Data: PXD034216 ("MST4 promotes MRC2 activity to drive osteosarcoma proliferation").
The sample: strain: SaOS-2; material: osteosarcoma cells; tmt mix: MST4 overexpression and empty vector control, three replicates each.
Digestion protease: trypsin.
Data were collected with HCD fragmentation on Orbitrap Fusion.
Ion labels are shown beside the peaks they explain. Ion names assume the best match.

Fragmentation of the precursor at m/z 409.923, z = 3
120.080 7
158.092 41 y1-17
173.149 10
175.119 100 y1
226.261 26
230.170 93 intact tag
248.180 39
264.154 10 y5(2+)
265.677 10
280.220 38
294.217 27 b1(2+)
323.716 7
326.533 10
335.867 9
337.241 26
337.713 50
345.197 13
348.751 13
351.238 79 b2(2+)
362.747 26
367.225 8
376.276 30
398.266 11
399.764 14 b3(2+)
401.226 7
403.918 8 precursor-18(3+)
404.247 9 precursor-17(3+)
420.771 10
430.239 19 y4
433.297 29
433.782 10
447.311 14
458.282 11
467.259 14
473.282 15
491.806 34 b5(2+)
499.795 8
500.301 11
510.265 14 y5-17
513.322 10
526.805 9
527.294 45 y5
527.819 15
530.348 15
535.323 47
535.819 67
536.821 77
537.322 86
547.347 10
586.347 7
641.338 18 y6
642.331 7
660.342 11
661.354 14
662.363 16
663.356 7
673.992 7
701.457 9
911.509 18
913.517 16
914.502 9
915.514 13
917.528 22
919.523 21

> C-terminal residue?
R, arginine.

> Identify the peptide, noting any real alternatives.
[TMT6plex]-K[TMT6plex]NPPSAR
Chance of being right: 99%
Other possibilities: nothing close

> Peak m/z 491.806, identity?
m/z 491.806: b5(2+), the first 5 residues (KNPPS), charge 2+.

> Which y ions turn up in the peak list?
y1, y4, y5 and y6.

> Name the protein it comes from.
Microtubule-associated protein RP/EB family member 3 (MAPRE3, Q9UPY8), residues 186 to 192.

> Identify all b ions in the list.
b1, b2, b3 and b5.